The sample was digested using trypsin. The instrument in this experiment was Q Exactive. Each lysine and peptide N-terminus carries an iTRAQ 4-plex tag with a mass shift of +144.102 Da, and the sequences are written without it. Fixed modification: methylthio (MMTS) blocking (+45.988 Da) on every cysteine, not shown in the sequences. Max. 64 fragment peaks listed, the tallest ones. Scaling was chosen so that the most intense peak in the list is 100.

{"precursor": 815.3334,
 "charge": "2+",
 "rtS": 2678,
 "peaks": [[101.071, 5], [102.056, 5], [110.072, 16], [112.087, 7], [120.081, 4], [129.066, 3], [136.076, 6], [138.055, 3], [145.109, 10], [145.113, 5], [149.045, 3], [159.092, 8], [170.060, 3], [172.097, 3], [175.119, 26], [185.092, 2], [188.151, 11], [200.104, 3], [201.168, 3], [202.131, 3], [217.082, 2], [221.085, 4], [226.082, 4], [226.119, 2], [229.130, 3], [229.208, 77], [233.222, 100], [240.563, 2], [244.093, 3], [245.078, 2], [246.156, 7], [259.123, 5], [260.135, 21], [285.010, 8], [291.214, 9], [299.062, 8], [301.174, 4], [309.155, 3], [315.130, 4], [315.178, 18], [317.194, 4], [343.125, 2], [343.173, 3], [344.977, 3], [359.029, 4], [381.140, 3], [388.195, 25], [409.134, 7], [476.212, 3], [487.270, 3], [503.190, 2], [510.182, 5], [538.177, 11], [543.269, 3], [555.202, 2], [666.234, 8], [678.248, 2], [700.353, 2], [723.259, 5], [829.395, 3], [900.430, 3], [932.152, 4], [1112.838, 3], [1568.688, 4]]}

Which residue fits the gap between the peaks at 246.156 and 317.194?
Delta = 71.038; match: alanine (A) (residue mass 71.037).

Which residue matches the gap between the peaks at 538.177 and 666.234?
Taking the difference yields 128.057, in agreement with glutamine (Q), residue mass 128.059.

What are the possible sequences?
1) DCEQAENWM(+15.99)AAR (very likely, 95%)
2) DCEQAENW(+15.99)MAAR (long shot, 5%)
Positional isomers that this scan does not fully resolve.

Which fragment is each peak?
101.071 is imm Q, 102.056 is imm E, 112.087 is imm R-NH3, 145.109 is intact tag, 159.092 is imm W, 175.119 is y1, 229.130 is y2-NH3, 246.156 is y2, 260.135 is b1, 317.194 is y3, 381.140 is a2, 409.134 is b2, 510.182 is a3, 538.177 is b3, 666.234 is b4, 700.353 is y6-CH4SO, 829.395 is y7-CH4SO, 900.430 is y8-CH4SO

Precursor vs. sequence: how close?
Error in ppm: +1.2 (calculated m/z 815.3324).